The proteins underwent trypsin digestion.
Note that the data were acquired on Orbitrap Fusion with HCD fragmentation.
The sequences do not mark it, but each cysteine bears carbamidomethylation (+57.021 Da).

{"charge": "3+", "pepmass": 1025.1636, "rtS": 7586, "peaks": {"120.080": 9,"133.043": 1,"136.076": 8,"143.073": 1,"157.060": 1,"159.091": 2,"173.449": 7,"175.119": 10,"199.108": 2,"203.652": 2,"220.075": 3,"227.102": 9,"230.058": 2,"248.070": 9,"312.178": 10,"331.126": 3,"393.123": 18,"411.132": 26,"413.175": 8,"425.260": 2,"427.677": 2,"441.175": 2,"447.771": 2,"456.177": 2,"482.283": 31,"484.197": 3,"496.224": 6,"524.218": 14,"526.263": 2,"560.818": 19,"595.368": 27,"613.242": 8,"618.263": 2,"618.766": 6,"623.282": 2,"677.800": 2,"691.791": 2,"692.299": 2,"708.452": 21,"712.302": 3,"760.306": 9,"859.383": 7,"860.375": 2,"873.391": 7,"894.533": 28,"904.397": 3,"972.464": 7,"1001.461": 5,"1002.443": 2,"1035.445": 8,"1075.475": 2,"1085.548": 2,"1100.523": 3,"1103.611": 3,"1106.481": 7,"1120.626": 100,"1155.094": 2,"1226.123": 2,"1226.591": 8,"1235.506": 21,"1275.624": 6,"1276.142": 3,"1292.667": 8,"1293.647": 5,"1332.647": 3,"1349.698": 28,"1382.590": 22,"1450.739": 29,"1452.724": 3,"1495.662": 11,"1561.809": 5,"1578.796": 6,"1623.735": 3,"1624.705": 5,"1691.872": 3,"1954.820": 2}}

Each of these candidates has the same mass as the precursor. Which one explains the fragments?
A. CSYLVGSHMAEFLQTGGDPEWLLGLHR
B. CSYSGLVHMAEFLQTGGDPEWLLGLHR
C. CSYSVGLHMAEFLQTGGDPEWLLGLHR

Answer: A
The number of matched b and y ions is 30 for A, 27 for B and 27 for C.

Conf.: 99%
Fragment matches: Imm-F (120.080), a1 (133.043), Imm-Y (136.076), Imm-W (159.091), y1 (175.119), internal-PE-CO (199.108), a2 (220.075), internal-PE (227.102), b2-H2O (230.058), b2 (248.070), y2 (312.178), internal-TGGD (331.126), b3-H2O (393.123), b3 (411.132), y3 (425.260), y7++ (447.771), y4 (482.283), a4 (496.224), b4 (524.218), internal-PEWL (526.263), y9++ (560.818), y5 (595.368), b11++ (618.263), b5 (623.282), b12++ (691.791), b12++ isotope (692.299), y6 (708.452), y7 (894.533), b8 (904.397), b9 (1035.445), y19++ (1085.548), y9-NH3 (1103.611), b10 (1106.481), y9 (1120.626), b11 (1235.506), y23++ (1275.624), y11 (1292.667), y12-NH3 (1332.647), y12 (1349.698), b12 (1382.590), y13 (1450.739), b13 (1495.662), y14 (1578.796), b14 (1623.735), y15 (1691.872)